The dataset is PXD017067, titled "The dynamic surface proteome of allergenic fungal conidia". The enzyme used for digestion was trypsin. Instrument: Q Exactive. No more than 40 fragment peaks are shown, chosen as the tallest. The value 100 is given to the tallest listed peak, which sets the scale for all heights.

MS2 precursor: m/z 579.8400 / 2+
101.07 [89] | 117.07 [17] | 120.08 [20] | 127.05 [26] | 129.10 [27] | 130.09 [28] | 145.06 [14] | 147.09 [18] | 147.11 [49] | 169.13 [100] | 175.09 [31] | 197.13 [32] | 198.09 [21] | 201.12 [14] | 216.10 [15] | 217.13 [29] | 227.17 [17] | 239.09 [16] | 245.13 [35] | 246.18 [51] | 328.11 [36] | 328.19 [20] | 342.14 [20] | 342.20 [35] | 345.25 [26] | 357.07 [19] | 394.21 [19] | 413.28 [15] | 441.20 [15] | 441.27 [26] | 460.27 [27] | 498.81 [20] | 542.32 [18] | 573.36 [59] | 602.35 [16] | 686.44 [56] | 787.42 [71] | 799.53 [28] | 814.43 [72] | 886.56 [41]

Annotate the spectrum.
101.07,Imm-Q
117.07,a2+
127.05,b2-H2O+
129.10,y1-H2O+
130.09,y1-NH3+
145.06,b2+
147.11,y1+
198.09,internal SQ-H2O
201.12,internal SL
216.10,internal SQ
227.17,internal LI
245.13,a3+
246.18,y2+
328.19,internal LDV
342.14,b4-H2O+
342.20,internal ILD
345.25,y3+
441.27,internal ILDV
460.27,y4+
498.81,y9-H2O++
542.32,y10-H2O++
573.36,y5+
686.44,y6+
799.53,y7+
814.43,b8+
886.56,y8+

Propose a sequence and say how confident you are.
  GSQSLILDVVK [99%]